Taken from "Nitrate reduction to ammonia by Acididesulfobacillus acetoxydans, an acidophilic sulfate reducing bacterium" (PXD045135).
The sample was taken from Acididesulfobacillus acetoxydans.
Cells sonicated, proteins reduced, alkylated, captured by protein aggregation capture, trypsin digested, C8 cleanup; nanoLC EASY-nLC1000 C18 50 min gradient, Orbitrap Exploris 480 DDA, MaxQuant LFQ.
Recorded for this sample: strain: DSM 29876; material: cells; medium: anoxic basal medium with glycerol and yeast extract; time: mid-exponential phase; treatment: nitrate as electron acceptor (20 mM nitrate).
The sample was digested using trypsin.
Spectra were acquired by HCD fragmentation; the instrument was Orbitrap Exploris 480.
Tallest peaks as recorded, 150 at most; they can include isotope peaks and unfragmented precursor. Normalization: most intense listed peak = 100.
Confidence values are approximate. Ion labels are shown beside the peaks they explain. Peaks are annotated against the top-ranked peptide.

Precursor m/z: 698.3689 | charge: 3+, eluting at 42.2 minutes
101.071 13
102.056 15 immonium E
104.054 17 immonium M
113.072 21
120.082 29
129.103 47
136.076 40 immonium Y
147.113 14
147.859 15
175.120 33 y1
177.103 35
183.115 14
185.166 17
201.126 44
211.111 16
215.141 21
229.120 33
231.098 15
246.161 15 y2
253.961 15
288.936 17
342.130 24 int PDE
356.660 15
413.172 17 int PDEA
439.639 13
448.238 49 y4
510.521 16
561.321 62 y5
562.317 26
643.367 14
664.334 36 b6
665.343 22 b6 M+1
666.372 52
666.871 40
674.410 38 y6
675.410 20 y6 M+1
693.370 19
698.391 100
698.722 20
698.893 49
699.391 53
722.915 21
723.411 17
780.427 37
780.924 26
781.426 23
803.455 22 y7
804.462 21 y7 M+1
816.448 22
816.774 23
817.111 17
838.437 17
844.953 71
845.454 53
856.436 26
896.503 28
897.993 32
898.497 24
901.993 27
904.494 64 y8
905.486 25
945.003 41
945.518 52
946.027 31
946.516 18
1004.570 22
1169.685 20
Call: YKADSVPDEAITELLMAAR
Certainty: 90%
Runners-up: none
Modifications: none
Chemical formula: C91H149N23O31S
Calculated monoisotopic mass: 2092.0511 Da
Protein's organism: Acididesulfobacillus acetoxydans
Precursor neutral mass: 2092.085 Da